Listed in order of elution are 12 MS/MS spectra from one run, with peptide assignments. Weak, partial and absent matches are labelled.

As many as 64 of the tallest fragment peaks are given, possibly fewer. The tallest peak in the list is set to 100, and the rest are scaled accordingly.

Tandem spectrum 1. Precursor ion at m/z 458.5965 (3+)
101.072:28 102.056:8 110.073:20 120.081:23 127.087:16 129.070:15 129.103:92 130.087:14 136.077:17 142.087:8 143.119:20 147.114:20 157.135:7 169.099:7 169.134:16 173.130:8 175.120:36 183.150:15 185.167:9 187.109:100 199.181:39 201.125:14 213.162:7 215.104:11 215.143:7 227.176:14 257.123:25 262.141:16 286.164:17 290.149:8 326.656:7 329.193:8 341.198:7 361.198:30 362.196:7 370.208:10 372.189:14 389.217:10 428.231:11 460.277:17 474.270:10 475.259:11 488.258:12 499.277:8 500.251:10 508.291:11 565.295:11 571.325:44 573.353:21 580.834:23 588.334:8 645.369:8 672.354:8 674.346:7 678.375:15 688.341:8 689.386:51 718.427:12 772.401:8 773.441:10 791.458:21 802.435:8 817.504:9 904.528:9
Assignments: 101.072 [Q immonium]; 129.103 [y1-H2O+]; 130.087 [y1-NH3+]; 147.114 [y1+]; 262.141 [y2+]; 372.189 [b4+]; 460.277 [y4+]; 500.251 [b5+]; 573.353 [y5+]
Likeliest peptide: K[Methyl]GGDQTSLLVVDK (unlikely)

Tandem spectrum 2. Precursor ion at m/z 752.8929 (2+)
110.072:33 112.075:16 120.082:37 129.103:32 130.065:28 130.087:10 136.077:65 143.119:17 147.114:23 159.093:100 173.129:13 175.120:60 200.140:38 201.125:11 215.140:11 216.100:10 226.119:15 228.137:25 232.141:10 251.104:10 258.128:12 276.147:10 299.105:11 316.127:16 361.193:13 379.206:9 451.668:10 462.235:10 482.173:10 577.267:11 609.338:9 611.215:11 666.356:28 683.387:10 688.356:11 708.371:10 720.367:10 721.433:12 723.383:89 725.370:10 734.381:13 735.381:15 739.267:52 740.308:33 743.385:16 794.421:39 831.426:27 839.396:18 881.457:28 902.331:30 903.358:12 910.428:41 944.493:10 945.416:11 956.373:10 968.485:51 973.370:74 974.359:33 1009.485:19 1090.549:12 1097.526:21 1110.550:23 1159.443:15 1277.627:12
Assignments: 120.082 [F immonium]; 129.103 [y1-H2O+]; 130.087 [y1-NH3+]; 147.114 [y1+]; 200.140 [a2+]; 228.137 [b2+]; 734.381 [y8+]; 831.426 [y9+]; 944.493 [y10+]; 1277.627 [y13+]
Likeliest peptide: [Carbamidomethyl]-AVFGELPSGGGTVEK (unlikely)

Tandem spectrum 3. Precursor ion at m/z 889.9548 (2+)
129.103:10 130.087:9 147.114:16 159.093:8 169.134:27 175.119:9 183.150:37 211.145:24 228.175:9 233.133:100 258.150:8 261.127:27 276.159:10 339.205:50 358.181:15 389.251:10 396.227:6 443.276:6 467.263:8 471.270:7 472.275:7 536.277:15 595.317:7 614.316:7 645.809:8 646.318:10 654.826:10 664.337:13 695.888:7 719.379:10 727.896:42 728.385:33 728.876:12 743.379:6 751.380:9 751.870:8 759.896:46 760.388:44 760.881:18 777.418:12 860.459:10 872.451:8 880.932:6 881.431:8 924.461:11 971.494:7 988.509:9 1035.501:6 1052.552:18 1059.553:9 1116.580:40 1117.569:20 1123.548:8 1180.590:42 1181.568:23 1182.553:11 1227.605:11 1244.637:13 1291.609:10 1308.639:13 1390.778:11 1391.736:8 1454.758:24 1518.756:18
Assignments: 129.103 [y1-H2O+]; 130.087 [y1-NH3+]; 147.114 [y1+]; 233.133 [a2+]; 258.150 [y2-H2O+]; 261.127 [b2+]; 276.159 [y2+]; 339.205 [internal PLQ]; 358.181 [b3+]; 396.227 [internal PLQG]; 467.263 [internal PLQGA]; 471.270 [b4+]; 645.809 [y11-H2O++]; 646.318 [y11-NH3++]; 654.826 [y11++]; 751.380 [y13-NH3++]; 759.896 [y13++]; 880.932 [prec-H2O++]; 881.431 [prec-NH3++]; 924.461 [y7+]; 1035.501 [y8-NH3+]; 1123.548 [y9+]; 1180.590 [y10+]; 1227.605 [b11+]; 1291.609 [y11-NH3+]; 1308.639 [y11+]; 1518.756 [y13+]
Likeliest peptide: M[Oxidation]LPLQGAQMLQM[Dioxidation]LEK (possible) or M[Oxidation]LPLQGAQM[Dioxidation]LQMLEK (unlikely)

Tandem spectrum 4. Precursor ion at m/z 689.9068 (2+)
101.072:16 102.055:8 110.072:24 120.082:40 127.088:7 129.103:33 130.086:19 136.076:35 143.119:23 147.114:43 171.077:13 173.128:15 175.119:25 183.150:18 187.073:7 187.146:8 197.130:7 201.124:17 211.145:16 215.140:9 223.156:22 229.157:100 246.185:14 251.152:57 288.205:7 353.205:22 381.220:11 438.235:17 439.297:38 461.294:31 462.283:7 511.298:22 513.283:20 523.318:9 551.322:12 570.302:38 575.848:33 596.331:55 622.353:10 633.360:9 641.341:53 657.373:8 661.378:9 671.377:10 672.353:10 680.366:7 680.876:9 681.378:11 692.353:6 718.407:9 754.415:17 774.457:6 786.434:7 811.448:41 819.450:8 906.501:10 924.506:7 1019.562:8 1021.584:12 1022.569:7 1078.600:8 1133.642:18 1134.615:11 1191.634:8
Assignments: none made
Likeliest peptide: no peptide assigned

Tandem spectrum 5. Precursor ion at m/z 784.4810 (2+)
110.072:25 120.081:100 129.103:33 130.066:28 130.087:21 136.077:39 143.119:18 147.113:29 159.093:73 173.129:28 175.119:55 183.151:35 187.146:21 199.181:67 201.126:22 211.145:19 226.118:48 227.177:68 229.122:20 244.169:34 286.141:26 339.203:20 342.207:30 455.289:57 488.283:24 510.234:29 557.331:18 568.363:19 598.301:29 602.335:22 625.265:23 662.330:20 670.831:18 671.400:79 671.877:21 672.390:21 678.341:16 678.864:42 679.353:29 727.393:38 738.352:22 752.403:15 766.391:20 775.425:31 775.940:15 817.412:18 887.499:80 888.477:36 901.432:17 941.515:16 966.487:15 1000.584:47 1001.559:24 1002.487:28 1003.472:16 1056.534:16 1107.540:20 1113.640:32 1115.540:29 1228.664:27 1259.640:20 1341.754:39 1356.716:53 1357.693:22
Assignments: 175.119 [y1+]; 199.181 [a2+]; 227.177 [b2+]; 342.207 [internal ILD]; 455.289 [b4+]; 557.331 [y10++]; 568.363 [b5+]; 671.400 [y12++]; 887.499 [y8+]; 1000.584 [y9+]
Likeliest peptide: IILDLISESPIK[Methyl]GR (unlikely) or IILDLISE[Methyl]SPIKGR (unlikely)

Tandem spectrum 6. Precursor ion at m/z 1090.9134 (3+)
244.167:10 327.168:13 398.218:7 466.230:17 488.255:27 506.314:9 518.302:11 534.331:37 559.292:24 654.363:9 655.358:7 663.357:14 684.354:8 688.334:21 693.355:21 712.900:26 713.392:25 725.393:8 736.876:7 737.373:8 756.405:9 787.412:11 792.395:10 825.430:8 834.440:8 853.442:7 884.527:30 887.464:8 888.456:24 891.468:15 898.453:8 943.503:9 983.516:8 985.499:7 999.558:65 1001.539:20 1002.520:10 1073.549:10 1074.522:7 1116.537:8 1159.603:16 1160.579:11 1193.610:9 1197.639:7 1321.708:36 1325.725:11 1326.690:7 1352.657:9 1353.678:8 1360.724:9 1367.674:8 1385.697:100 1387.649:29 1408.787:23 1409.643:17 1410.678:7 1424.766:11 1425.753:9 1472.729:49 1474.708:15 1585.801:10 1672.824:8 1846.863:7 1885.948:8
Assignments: 244.167 [y2+]; 327.168 [internal PTQ]; 466.230 [internal PPGVD]; 488.255 [y4+]; 534.331 [b4+]; 559.292 [y5+]; 654.363 [b12-H2O++]; 663.357 [b12++]; 684.354 [y13-H2O++]; 688.334 [y6+]; 693.355 [y13++]; 712.900 [b13++]; 736.876 [y14++]; 737.373 [y14++ 13C]; 756.405 [b14++]; 787.412 [y7+]; 834.440 [b16-H2O++]; 884.527 [b8+]; 888.456 [y8+]; 891.468 [b17-NH3++]; 943.503 [b18++]; 983.516 [y9-H2O+]; 999.558 [b9+]; 1001.539 [y9+]; 1159.603 [y11+]; 1197.639 [b11+]; 1321.708 [y13-CH4SO+]; 1325.725 [b12+]; 1367.674 [y13-H2O+]; 1385.697 [y13+]; 1424.766 [b13+]; 1425.753 [y28++]; 1472.729 [y14+]; 1585.801 [y15+]; 1672.824 [y16+]
Likeliest peptide: K[Dimethyl]YTLPPGVDPTQVSSSLSPEGTLTVEAPM[Oxidation]PK (likely) or K[Dimethyl]YTLPPGVDPTQVSSSLSPEGTLTVEAP[Oxidation]MPK (unlikely)

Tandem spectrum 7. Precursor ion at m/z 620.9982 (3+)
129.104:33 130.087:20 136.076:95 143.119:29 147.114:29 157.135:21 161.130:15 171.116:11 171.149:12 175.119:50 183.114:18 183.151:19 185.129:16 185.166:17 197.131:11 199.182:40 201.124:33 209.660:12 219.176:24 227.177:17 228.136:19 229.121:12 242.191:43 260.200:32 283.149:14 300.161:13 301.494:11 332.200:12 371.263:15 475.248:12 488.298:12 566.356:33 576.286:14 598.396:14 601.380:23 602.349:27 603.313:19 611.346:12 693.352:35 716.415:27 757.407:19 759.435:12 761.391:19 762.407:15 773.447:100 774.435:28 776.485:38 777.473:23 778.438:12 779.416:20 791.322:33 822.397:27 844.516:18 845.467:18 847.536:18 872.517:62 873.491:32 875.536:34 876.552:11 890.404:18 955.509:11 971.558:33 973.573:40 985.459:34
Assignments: 129.104 [y1-H2O+]; 130.087 [y1-NH3+]; 147.114 [y1+]; 601.380 [y5+]; 716.415 [y6+]; 757.407 [y14++]; 773.447 [y7+]; 791.322 [b7+]; 872.517 [y8+]; 890.404 [b8+]
Likeliest peptide: M[Oxidation]SINAEEVVVGDLVE[Methyl]VK (unlikely) or M[Oxidation]SINAEEVVVGD[Methyl]LVEVK (unlikely) or M[Oxidation]SINAEEVVVGDLVEVK[Methyl] (unlikely)

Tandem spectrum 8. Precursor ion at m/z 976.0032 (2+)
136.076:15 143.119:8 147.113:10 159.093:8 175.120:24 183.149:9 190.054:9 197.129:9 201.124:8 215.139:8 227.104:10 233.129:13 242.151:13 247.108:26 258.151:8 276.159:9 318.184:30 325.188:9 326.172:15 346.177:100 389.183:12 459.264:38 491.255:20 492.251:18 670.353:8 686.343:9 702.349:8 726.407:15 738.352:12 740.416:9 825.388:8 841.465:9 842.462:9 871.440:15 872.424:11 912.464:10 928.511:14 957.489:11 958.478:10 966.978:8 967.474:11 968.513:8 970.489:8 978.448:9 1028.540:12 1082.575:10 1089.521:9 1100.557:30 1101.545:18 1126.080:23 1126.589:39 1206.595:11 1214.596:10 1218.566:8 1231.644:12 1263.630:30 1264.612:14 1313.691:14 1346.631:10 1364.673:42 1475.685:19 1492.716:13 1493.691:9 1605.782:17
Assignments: 136.076 [Y immonium]; 147.113 [y1+]; 197.129 [internal TL-H2O]; 215.139 [internal TL]; 242.151 [internal LQ]; 247.108 [b2+]; 276.159 [y2+]; 318.184 [a3+]; 346.177 [b3+]; 459.264 [b4+]; 670.353 [b6-H2O+]; 726.407 [y6+]; 738.352 [y13-NH3++]; 928.511 [y8+]; 966.978 [prec-H2O++]; 967.474 [prec-NH3++]; 1100.557 [y10+]; 1263.630 [y11+]; 1364.673 [y12+]; 1475.685 [y13-NH3+]; 1492.716 [y13+]; 1605.782 [y14+]
Likeliest peptide: [Formyl]-FAVLQTYGDTTHTLVEK (probable)

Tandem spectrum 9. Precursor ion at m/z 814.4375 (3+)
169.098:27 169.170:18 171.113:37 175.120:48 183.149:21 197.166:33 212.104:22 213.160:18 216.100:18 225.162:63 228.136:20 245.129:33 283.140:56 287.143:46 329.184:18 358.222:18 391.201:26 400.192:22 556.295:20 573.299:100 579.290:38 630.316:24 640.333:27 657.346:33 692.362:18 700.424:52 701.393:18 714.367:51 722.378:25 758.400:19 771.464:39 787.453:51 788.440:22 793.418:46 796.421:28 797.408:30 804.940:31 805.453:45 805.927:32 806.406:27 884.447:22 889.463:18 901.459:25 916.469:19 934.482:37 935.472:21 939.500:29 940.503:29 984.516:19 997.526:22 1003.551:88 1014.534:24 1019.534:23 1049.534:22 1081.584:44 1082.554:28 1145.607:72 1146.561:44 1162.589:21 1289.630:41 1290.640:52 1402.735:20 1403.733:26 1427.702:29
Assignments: 171.113 [b2+]; 283.140 [internal PAN]; 329.184 [b4+]; 573.299 [y10++]; 630.316 [y11++]; 640.333 [b7-NH3+]; 657.346 [b7+]; 700.424 [y6+]; 714.367 [y13++]; 787.453 [y7+]; 884.447 [b9-NH3+]; 916.469 [y8-H2O+]; 934.482 [y8+]; 997.526 [b10-NH3+]; 1081.584 [y10-CH4SO+]; 1145.607 [y10+]; 1427.702 [y13+]
Likeliest peptide: AVASLNTPFIPANPNM[Oxidation]SPLE[Methyl]SIK (unlikely) or AVASLNTPFIPANPNM[Oxidation]SPLESIK[Methyl] (unlikely)

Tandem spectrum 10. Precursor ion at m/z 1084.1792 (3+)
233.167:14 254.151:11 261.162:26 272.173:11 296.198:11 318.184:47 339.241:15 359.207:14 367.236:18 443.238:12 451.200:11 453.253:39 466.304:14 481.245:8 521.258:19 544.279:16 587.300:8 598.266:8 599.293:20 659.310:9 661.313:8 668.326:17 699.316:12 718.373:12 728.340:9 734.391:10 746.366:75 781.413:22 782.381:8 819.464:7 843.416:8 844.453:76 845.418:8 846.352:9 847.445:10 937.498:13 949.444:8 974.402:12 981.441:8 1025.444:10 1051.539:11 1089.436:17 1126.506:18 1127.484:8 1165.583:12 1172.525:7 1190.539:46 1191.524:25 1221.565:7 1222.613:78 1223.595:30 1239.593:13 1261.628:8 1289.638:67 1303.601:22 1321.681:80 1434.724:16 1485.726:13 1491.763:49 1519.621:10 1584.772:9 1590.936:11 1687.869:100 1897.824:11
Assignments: 599.293 [b6+]; 718.373 [a7+]; 728.340 [b7-H2O+]; 746.366 [b7+]; 843.416 [b8+]; 846.352 [y6+]; 949.444 [y16-CH4SO++]; 974.402 [y7+]; 981.441 [y16++]; 1089.436 [y8+]; 1289.638 [b12+]; 1485.726 [b14+]; 1519.621 [y12+]
Likeliest peptide: HSGGFIFPPSYVPVVM[Oxidation]SELTDQM[Dioxidation]TFMER (unlikely) or HSGGFIFPPSYVPVVM[Oxidation]SELTDQMTFM[Dioxidation]ER (unlikely)

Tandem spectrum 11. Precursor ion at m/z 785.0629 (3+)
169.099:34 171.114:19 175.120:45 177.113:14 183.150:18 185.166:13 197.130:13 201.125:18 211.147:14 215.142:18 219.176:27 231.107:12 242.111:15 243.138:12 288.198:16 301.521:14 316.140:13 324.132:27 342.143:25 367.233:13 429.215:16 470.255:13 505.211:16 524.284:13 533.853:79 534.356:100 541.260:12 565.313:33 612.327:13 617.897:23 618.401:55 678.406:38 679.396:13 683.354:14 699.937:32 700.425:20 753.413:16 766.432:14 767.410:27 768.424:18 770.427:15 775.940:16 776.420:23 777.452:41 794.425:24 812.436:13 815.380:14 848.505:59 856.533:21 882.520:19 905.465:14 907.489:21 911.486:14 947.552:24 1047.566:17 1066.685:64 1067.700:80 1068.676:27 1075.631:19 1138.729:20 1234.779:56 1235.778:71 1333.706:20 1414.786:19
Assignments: 175.120 [y1+]; 324.132 [b3-H2O+]; 342.143 [b3+]; 505.211 [b4+]; 565.313 [y5+]; 678.406 [y6+]; 777.452 [y7+]; 848.505 [y8+]; 947.552 [y9+]; 1075.631 [y10+]; 1333.706 [y12+]
Likeliest peptide: [Formyl]-QGQYSPM[Oxidation]AIEEQVAVIYAGVR (likely) or [Formyl]-QGQYSP[Oxidation]MAIEEQVAVIYAGVR (unlikely)

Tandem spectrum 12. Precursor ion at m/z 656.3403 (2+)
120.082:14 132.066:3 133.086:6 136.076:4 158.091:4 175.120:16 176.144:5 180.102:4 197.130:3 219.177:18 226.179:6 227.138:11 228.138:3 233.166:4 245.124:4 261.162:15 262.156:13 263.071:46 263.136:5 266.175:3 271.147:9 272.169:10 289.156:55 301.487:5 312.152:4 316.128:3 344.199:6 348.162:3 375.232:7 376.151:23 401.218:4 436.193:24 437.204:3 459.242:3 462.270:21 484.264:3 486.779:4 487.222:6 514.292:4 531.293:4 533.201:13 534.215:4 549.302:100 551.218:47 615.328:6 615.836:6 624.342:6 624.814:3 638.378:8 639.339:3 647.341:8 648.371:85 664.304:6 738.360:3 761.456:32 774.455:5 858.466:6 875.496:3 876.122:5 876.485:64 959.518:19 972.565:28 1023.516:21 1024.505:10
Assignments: 120.082 [F immonium]; 158.091 [y1-NH3+]; 175.120 [y1+]; 245.124 [y2-NH3+]; 261.162 [a2+]; 262.156 [y2+]; 263.071 [internal M[Oxidation]D]; 271.147 [b2-H2O+]; 289.156 [b2+]; 436.193 [b3+]; 462.270 [y4+]; 487.222 [b4-CH4SO+]; 531.293 [y5-H2O+]; 549.302 [y5+]; 551.218 [b4+]; 624.342 [prec-CH4SO++]; 648.371 [y6+]; 664.304 [b5+]; 761.456 [y7+]; 858.466 [y8-H2O+]; 876.485 [y8+]; 959.518 [y9-CH4SO+]; 1023.516 [y9+]
Likeliest peptide: [Formyl]-FIM[Oxidation]DLVSSLSR (probable)

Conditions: Material from Homo sapiens was analysed. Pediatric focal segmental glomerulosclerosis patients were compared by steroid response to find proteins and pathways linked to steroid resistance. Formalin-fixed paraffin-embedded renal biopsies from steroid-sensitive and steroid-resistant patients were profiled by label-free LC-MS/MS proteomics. The sample: material: kidney biopsy, formalin-fixed paraffin-embedded; clinical group: focal segmental glomerulosclerosis (children). The peptides result from digestion with trypsin. MS/MS on Q Exactive HF, fragmentation by HCD.